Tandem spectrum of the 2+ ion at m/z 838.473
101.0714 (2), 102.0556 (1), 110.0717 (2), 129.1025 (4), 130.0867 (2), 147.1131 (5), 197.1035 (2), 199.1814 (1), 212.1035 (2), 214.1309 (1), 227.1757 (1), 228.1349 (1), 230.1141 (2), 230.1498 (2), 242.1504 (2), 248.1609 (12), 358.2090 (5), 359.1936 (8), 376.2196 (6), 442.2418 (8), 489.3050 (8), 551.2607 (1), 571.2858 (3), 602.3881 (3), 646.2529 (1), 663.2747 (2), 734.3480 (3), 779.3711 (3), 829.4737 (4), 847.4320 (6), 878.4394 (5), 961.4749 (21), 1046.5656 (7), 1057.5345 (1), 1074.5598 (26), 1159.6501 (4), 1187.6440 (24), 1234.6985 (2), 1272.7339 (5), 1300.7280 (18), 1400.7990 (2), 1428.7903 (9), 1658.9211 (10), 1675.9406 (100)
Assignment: GRIDEYLNLLLQTK
Probability correct: 99%
Modified residues: none
Elemental formula: C75H126N20O23
Monoisotopic mass: 1674.9305 Da
Bonds covered: 11 of 13
Protein: Variant surface glycoprotein MITAT 1.2 (P26332)
Residues: 129-142
Taxon: Trypanosoma brucei
Stretches of unproven order: G1-R2, I3-D4
Labelled peaks: 1675.9406 -> precursor | 1074.5598 -> b(9) | 1187.6440 -> b(10) | 961.4749 -> b(8) | 1300.7280 -> b(11) | 248.1609 -> y(2) | 1428.7903 -> b(12) | 442.2418 -> b(4) | 489.3050 -> y(4) | 359.1936 -> y(3)-NH3 | 1046.5656 -> a(9) | 376.2196 -> y(3) | 847.4320 -> b(7) | 1272.7339 -> a(11) | 358.2090 -> y(3)-H2O | 147.1131 -> y(1) | 1159.6501 -> a(10) | 129.1025 -> y(1)-H2O | 829.4737 -> precursor-H2O^2+ | 602.3881 -> y(5) | 734.3480 -> b(6) | 571.2858 -> b(5) | 130.0867 -> y(1)-NH3 | 1400.7990 -> a(12) | 212.1035 -> int(QT-H2O) | 242.1504 -> int(LQ) | 101.0714 -> Q immonium | 1234.6985 -> y(10) | 230.1498 -> y(2)-H2O | 197.1035 -> b(2)-NH3 | 230.1141 -> int(QT) | 214.1309 -> b(2) | 1057.5345 -> b(9)-NH3 | 199.1814 -> int(LL-CO) | 102.0556 -> E immonium | 227.1757 -> int(LL) | 228.1349 -> int(LN)

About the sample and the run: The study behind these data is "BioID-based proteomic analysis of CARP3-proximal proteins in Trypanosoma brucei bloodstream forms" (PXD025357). This sample is of Trypanosoma brucei origin. The sample: material: cells; time: bloodstream form. The proteins had been digested by trypsin. What were the spectra measured on? Q Exactive. Fragment peaks have been charge-reduced to 1+ wherever their charge could be determined.